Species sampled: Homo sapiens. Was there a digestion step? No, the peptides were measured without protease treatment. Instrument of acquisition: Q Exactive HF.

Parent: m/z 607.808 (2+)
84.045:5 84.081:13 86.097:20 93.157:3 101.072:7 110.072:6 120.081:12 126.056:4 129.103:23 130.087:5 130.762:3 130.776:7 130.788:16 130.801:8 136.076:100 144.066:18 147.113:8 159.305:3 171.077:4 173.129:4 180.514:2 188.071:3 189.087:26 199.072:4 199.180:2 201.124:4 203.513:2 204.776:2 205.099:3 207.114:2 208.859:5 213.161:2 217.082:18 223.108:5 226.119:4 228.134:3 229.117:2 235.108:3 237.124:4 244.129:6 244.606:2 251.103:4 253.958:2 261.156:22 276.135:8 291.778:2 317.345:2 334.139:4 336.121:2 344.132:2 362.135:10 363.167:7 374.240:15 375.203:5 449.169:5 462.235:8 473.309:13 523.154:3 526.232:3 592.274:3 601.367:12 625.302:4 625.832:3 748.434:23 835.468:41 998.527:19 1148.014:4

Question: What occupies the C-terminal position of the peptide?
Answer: K, lysine.

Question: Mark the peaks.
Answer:
ion	m/z
y1 +K	147.11
y2 +N	261.16
y3 +I	374.24
y4 +V	473.31
y5 +Q	601.37
y6 +F	748.43
y7 +S	835.47
y8 +Y	998.53
b2 +DT	217.08
y1-18	129.10
y1-17	130.09
y2-17	244.13
b2-18	199.07
b3-18	362.14
b4-18	449.17
a2	189.09
internal SF-28	207.11
internal VI	213.16
internal YS-28	223.11
internal QV	228.13
internal SF	235.11
internal YS	251.10
internal FQ	276.14
internal SFQ	363.17
internal FQV	375.20
internal SFQV	462.24
internal YSFQ	526.23
imm Q-17	84.05
imm K-17	84.08
imm L/I	86.10
imm Q	101.07
imm F	120.08
imm Y	136.08

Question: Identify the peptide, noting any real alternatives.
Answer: DTYSFQVINK, confident